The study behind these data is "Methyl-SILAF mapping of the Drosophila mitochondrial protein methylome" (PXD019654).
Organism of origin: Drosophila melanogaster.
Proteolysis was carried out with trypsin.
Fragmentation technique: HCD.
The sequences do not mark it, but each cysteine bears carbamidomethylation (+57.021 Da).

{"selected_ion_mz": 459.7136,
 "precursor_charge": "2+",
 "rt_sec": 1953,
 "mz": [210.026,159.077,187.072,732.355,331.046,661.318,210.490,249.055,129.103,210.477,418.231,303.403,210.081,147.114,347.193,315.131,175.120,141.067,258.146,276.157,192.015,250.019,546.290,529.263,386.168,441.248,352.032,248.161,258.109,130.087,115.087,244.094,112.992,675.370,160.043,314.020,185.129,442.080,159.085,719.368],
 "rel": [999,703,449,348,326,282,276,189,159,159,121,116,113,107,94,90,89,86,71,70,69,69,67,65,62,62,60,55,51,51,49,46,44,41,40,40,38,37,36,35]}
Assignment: DAADQAAEK
P(correct): 99%
Competing matches: none
Modifications: none; Theoretical neutral mass: 917.4090 Da; Mass error: +3.9 ppm; Share of listed intensity explained: 48%; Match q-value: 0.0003
Peak identities:
129.103: y1-H2O+
130.087: y1-NH3+
147.114: y1+
159.077: a2+
187.072: b2+
244.094: int. DQ
258.109: b3+
258.146: y2-H2O+
276.157: y2+
315.131: int. ADQ
347.193: y3+
386.168: int. AADQ
418.231: y4+
529.263: y5-NH3+
546.290: y5+
661.318: y6+
732.355: y7+